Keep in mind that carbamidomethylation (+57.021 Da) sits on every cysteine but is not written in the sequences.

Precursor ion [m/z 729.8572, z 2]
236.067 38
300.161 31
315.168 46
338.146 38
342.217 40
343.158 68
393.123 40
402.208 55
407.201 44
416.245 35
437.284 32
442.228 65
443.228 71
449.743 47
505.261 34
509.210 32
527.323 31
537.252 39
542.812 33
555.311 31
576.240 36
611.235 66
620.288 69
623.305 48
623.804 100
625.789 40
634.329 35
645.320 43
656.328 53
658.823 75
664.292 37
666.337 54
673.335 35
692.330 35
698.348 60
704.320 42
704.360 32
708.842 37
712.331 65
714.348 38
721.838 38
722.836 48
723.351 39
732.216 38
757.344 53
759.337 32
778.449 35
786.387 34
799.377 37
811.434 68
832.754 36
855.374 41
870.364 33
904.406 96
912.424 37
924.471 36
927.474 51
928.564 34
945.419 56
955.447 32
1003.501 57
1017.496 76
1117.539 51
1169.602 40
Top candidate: AAAEVLFHDDGSVK
Reliability: secure
Competing matches: -
Calculated monoisotopic mass: 1457.7151 Da
Intensity explained: 21%
Bonds covered: 8 of 13
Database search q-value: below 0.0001
Stretches of unproven order: D10-K14
Fragment matches:
y5+: 505.261
y6+: 620.288
y7+: 757.344
y8+: 904.406
y9+: 1017.496
y11++: 623.305
y12++: 658.823
b4+: 343.158
b5+: 442.228
b6+: 555.311

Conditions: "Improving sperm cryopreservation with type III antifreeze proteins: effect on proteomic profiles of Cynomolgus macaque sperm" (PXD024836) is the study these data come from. Sample details: organism: Macaca fascicularis; material: sperm. Peptides were produced with trypsin as the protease. The data come from timsTOF Pro.